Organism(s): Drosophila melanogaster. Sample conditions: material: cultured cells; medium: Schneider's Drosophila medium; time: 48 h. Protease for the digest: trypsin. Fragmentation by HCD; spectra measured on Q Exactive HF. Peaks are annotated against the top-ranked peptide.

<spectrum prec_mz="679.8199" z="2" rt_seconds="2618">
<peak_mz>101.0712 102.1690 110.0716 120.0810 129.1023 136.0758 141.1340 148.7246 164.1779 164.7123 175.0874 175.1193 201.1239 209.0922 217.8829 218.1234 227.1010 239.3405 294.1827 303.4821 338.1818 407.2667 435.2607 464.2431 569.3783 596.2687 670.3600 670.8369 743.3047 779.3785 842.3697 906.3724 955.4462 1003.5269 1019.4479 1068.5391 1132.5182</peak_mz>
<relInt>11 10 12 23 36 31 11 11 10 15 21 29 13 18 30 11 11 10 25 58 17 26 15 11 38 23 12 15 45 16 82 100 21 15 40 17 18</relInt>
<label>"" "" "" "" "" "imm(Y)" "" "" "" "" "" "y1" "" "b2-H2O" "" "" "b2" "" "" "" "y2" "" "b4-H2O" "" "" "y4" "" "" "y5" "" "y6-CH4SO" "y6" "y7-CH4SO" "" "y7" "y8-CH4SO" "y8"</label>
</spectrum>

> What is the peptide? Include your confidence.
{"EPLLYM(+15.99)EEYR": "99%"}

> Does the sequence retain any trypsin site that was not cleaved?
No missed sites.

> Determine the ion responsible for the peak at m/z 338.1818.
mz=338.1818; ion=y2; description=the last 2 residues (YR), charge 1+